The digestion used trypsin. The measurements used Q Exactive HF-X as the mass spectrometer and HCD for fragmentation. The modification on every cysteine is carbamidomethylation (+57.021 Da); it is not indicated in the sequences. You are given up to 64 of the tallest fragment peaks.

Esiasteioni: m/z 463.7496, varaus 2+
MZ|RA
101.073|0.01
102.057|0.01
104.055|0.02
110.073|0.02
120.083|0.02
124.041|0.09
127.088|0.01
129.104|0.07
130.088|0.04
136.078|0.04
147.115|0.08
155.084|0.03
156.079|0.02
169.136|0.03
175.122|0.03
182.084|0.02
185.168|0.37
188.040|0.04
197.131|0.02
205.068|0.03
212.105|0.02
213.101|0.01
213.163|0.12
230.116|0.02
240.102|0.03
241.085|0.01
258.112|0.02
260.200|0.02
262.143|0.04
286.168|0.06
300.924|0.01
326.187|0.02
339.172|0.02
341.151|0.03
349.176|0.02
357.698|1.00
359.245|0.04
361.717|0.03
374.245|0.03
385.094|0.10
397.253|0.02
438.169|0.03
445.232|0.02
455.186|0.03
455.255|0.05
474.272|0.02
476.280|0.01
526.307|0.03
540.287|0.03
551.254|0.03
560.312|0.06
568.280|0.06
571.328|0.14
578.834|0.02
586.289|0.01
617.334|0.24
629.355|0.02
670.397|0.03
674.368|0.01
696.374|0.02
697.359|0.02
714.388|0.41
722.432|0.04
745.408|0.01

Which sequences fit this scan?
GM(ox)PVTVIGH
Match confidence: fairly high
Could also be: none found

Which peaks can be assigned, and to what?
ion	m/z
Imm-M	104.06
Imm-H	110.07
y1	156.08
b2	205.07
y2	213.10
y3	326.19
y7++	361.72
y5	526.31
b7-H2O	696.37
b7	714.39
y7	722.43

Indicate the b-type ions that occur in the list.
b2 and b7.